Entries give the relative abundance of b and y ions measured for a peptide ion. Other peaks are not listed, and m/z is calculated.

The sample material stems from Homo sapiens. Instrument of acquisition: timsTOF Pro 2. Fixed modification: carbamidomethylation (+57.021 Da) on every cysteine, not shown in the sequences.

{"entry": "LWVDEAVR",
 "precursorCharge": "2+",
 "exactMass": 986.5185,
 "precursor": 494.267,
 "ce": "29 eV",
 "mzs": [274.187,300.171,345.224,474.267,514.266,589.294,688.362,874.442],
 "intensities": [35,44,40,43,26,64,100,35],
 "ion": ["y2","b2","y3","y4","b4","y5","y6","y7"]}

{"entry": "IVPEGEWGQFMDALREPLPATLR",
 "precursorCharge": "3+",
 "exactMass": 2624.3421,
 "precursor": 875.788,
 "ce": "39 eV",
 "mzs": [310.213,439.255,496.277,618.875,625.319,767.477,811.398,815.443,879.472,907.983,996.479,1001.022,1094.054,1158.576,1207.102],
 "intensities": [87,46,18,96,44,36,46,100,72,67,30,55,68,47,97],
 "ion": ["b3","b4","b5","y11²⁺","b6","y7","b7","y14²⁺","y15²⁺","y16²⁺","b9","y17²⁺","y19²⁺","y20²⁺","y21²⁺"]}

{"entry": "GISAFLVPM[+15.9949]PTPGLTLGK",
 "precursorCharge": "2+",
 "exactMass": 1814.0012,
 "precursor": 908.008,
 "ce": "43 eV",
 "mzs": [418.266,476.250,589.334,685.424,688.403,785.456,883.525,932.491,1030.560,1127.613,1130.591,1226.681,1486.834],
 "intensities": [56,56,100,25,71,87,35,46,30,84,37,65,23],
 "ion": ["y4","b5","b6","y7","b7","b8","y9","b9","y10","y11","b11","y12","y14"]}

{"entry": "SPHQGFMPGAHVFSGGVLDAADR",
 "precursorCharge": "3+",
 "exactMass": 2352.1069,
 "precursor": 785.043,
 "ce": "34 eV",
 "mzs": [470.211,507.231,574.259,623.793,672.339,697.327,759.400,785.340,797.865,816.421,850.415,873.442,952.460,960.474,961.454,1010.451,1016.489,1085.018,1107.543,1206.611],
 "intensities": [30,10,71,67,82,74,47,39,64,21,42,52,32,55,61,29,100,61,45,47],
 "ion": ["b9²⁺","b5","b11²⁺","b12²⁺","y13²⁺","b13²⁺","y7","b7","b16²⁺","y8","y17²⁺","y9","y19²⁺","y10","b19²⁺","b10","y20²⁺","y21²⁺","y11","y12"]}

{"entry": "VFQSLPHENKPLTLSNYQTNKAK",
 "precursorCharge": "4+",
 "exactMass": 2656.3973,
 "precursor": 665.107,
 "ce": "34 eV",
 "mzs": [247.144,375.203,426.732,460.288,462.235,561.336,575.319,634.336,672.372,689.394,739.404,852.457,903.481,924.994,938.473,966.500,1042.050,1053.532,1142.108,1166.616,1180.611],
 "intensities": [68,73,90,67,100,60,67,91,91,55,100,28,37,64,57,50,48,78,89,31,6],
 "ion": ["b2","b3","y7²⁺","y4","b4","y5","b5","y11²⁺","b6","y6","y13²⁺","y7","b16²⁺","y16²⁺","b8","y8","y18²⁺","y9","y20²⁺","y10","b10"]}

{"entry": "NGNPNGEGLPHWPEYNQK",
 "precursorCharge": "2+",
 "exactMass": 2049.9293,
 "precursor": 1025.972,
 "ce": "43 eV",
 "mzs": [389.214,552.278,778.373,1273.571,1368.670],
 "intensities": [79,61,100,11,54],
 "ion": ["y3","y4","y6","b12","y11"]}

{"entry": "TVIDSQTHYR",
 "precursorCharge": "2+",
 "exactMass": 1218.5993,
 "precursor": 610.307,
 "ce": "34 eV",
 "mzs": [475.241,576.289,704.347,791.379,906.406,1019.490,1045.495,1118.559],
 "intensities": [99,88,26,90,100,62,30,77],
 "ion": ["y3","y4","y5","y6","y7","y8","b9","y9"]}

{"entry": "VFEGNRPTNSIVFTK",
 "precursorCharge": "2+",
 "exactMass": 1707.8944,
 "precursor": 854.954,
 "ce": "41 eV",
 "mzs": [248.160,395.229,494.297,607.381,1006.557,1015.496,1102.528,1215.612,1314.680,1461.749,1462.765,1562.796],
 "intensities": [100,23,17,28,15,27,25,20,18,11,17,18],
 "ion": ["y2","y3","y4","y5","y9","b9","b10","b11","b12","b13","y13","b14"]}

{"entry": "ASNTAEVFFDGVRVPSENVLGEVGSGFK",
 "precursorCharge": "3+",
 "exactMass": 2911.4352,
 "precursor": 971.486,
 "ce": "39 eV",
 "mzs": [374.167,445.204,574.247,673.315,710.359,780.389,837.944,887.478,893.473,960.958,967.452,973.503,992.541,1047.037,1082.479,1120.571,1170.105,1235.627,1238.569,1270.145,1419.711],
 "intensities": [84,79,44,69,60,32,80,62,49,88,100,69,26,77,11,42,66,62,46,62,28],
 "ion": ["b4","b5","b6","b7","y14²⁺","y8","y16²⁺","y17²⁺","y9","b18²⁺","b9","y19²⁺","y10","y20²⁺","b10","y21²⁺","y22²⁺","y12","b12","y24²⁺","y14"]}

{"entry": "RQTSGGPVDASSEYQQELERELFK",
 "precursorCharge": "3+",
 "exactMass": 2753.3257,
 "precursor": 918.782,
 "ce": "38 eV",
 "mzs": [294.181,407.265,485.241,530.268,536.308,783.411,898.438,934.536,1143.539,1272.582,1304.617,1482.759],
 "intensities": [78,82,51,100,24,45,90,61,49,66,75,39],
 "ion": ["y2","y3","b10²⁺","b5","y4","b8","b9","y7","b12","b13","b23²⁺","y11"]}

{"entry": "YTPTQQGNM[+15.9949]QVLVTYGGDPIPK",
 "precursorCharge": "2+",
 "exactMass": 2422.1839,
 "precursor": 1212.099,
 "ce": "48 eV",
 "mzs": [454.302,626.351,947.483,1159.636,1264.563],
 "intensities": [53,100,43,44,90],
 "ion": ["y4","y6","y9","y11","b11"]}

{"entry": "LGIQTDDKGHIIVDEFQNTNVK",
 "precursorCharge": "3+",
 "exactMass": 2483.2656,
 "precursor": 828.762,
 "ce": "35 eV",
 "mzs": [284.197,412.255,461.272,513.303,533.270,575.315,589.812,597.293,628.330,646.354,695.888,703.373,743.357,753.402,817.923,850.442,891.457,928.473,928.979,979.484,986.492,1037.016,1065.532,1094.511,1101.045,1120.053,1193.580,1306.664],
 "intensities": [22,40,20,41,92,44,32,65,28,87,100,31,60,87,55,23,58,27,10,25,42,42,30,50,69,25,28,31],
 "ion": ["b3","b4","y4","b5","b10²⁺","y5","b11²⁺","y10²⁺","b6","b12²⁺","b13²⁺","y6","b7","b14²⁺","b15²⁺","y7","b16²⁺","b9","y16²⁺","y8","y17²⁺","y18²⁺","b10","y9","y19²⁺","b20²⁺","y10","y11"]}